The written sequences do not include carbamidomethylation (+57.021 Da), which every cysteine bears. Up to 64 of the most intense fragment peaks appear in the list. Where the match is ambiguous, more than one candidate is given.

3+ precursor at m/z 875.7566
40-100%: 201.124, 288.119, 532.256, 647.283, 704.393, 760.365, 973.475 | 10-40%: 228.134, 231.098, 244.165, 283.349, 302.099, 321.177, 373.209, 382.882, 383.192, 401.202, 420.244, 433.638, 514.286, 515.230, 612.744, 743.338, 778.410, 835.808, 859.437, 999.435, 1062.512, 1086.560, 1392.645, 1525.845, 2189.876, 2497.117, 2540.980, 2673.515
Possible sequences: {"TEGLITGENFMQAFLNVLDQCPK": "90%"}
Formula: C115H181N29O37S2 | Theoretical neutral mass: 2624.2615 Da | Error: -5.1 ppm | Intensity explained: 63% | Organism: Dicentrarchus labrax | Neutral mass: 2624.248 Da | Order not shown by the fragments: T1-E2, T6-F10, M11-A13, Q20-C21, P22-K23
Identified fragments:
973.475 → y8
760.365 → y6
288.119 → b3
532.256 → y4
647.283 → y5
244.165 → y2
373.209 → a4
401.202 → b4
231.098 → b2
1062.512 → b10
1086.560 → y9
228.134 → LN internal
514.286 → b5
1392.645 → b13
383.192 → b4-H2O
859.437 → y7
743.338 → y6-NH3
515.230 → y4-NH3

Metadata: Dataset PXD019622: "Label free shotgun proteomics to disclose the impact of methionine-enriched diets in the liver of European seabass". This sample is of Dicentrarchus labrax origin. Experimental condition: material: liver; time: 85 days of feeding. Digested with trypsin. The measurements were made on Q Exactive.